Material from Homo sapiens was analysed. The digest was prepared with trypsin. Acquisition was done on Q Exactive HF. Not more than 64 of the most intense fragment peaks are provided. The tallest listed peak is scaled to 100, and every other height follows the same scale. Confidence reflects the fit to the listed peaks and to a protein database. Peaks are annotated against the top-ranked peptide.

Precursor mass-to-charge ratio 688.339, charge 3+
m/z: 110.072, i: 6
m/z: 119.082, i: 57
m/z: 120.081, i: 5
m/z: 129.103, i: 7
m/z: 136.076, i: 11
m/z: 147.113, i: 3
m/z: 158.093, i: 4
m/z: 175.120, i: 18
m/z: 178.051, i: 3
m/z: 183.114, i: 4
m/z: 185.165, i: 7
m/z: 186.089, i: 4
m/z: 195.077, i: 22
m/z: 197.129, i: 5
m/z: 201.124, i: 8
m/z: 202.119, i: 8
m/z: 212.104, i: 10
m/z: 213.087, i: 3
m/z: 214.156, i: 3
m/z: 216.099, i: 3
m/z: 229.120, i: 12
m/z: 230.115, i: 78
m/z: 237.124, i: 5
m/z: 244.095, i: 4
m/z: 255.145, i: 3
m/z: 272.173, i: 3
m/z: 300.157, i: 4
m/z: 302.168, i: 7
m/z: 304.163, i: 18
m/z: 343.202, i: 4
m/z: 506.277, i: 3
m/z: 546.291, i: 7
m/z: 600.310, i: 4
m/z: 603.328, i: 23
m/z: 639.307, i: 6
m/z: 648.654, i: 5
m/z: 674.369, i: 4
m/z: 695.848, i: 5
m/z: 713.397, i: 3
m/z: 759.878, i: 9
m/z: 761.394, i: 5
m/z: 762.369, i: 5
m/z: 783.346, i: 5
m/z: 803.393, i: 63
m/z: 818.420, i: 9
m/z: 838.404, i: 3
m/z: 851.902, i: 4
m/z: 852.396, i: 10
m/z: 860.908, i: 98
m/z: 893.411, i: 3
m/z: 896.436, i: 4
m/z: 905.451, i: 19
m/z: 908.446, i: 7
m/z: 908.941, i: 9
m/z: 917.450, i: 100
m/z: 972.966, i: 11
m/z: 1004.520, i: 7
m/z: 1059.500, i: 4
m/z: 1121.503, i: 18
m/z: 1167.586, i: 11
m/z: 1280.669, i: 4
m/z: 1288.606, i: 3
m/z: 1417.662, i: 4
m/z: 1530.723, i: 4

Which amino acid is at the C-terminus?
Arginine (R)

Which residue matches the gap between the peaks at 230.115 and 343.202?
The spacing of 113.087 matches leucine or isoleucine (L/I), whose residue mass is 113.084.

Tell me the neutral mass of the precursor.
It is 2061.995 Da, since (m/z − 1.00728) × 3 gives that value.

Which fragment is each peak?
* 158.093 = y1-NH3
* 175.120 = y1
* 201.124 = internal IN(+0.98)-CO
* 202.119 = a2
* 212.104 = b2-H2O
* 213.087 = b2-NH3
* 216.099 = internal SQ
* 229.120 = internal IN(+0.98)
* 230.115 = b2
* 304.163 = y2
* 343.202 = b3
* 546.291 = y4
* 639.307 = y10^2+
* 695.848 = y11^2+
* 759.878 = y12^2+
* 762.369 = y6
* 803.393 = y13^2+
* 851.902 = y14-H2O^2+
* 852.396 = y14-NH3^2+
* 860.908 = y14^2+
* 893.411 = y7
* 908.446 = y15-H2O^2+
* 908.941 = y15-NH3^2+
* 917.450 = y15^2+
* 972.966 = y16-NH3^2+
* 1121.503 = y9

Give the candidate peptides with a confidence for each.
TQIN(+0.98)SQLRPMMSELEER
Certainty: very high

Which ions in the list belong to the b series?
b2 and b3.

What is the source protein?
Laminin subunit gamma-2 (LAMC2, Q13753), residues 1132 to 1148.

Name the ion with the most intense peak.
The ion at m/z 917.450 is y15^2+, corresponding to the last 15 residues (INSQLRPMMSELEER), charge 2+.

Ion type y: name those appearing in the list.
y1, y2, y4, y6, y7, y9, y10, y11, y12, y13, y14 and y15.